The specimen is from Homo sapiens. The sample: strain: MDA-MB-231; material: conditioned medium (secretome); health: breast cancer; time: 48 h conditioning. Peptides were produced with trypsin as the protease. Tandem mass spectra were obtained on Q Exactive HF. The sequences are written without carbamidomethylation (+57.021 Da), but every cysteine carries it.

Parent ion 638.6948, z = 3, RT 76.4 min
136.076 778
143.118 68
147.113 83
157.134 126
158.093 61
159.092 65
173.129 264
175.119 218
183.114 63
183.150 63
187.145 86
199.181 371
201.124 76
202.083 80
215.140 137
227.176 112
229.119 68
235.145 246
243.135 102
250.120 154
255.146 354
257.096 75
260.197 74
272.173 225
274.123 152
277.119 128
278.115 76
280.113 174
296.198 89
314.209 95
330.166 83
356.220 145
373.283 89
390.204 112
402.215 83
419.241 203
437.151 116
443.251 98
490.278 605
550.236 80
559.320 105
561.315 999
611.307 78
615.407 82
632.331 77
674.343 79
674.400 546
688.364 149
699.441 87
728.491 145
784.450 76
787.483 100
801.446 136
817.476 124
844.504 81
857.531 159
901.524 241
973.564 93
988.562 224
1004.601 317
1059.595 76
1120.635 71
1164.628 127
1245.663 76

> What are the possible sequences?
LLSLELDAASGGLLAAFPR
P(correct): 0.99

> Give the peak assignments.
y1 175.119, y2 272.173, y3 419.241, y4 490.278, y5 561.315, y6 674.400, y7 787.483, y8 844.504, y9 901.524, y10 988.562, y11 1059.595, y13 1245.663, b2 227.176, b3 314.209, b7 784.450, y1-NH3 158.093, y2-NH3 255.146, y3-NH3 402.215, b3-H2O 296.198, a2 199.181, internal LS-CO 173.129, internal LS-H2O 183.114, internal LS 201.124, internal SGG 202.083, internal LE-CO 215.140, internal LD 229.119, internal LE 243.135, internal SLE 330.166, internal LEL 356.220, internal LSLE 443.251